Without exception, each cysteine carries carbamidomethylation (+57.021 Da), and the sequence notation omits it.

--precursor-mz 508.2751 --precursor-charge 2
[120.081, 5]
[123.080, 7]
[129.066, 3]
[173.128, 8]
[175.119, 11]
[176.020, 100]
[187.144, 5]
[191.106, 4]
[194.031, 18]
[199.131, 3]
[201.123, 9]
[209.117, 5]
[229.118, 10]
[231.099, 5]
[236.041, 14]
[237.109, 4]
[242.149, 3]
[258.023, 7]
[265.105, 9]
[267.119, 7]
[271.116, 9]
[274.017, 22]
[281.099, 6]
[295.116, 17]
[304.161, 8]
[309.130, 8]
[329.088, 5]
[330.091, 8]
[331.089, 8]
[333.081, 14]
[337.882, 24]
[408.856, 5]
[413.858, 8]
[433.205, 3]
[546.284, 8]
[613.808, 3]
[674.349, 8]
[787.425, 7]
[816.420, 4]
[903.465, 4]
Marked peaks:
175.119,y1 +R
304.161,y2 +E
433.205,y3 +E
546.284,y4 +L
674.349,y5 +Q
787.425,y6 +I
229.118,b2 +LD
201.123,a2
Candidate peptides:
#1 LDIQLEER (confidence 0.99)
Precursor mass error: +1.1 ppm
Bond coverage: 6 of 7
Neutral mass: 1014.536 Da
Order not shown by the fragments: L1-D2

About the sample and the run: Organism(s): Synechococcus elongatus PCC 7942 = FACHB-805. The study looks for two-component signaling proteins in Synechococcus elongatus PCC 7942 that may sense sugar or energy status, using a strain engineered to export sucrose (CscB-SPS). Proximity labeling with APEX2 fused to RpaA, CikB, ManS or NblS mapped the protein interactors of each factor against the parent strain without the fusion. The runs here are combined search outputs for each bait-versus-control comparison. Recorded for this sample: strain: PCC 7942; material: cells; genotype: sucrose export strain (CscB-SPS); extract: streptavidin-enriched biotinylated proteins; comparison: ManS-APEX2 bait versus parent strain without fusion. Enzyme used for proteolysis: trypsin. Source instrument: Q Exactive. Peaks come from MaxQuant's processed lists, in which most multiply charged fragments are given as 1+.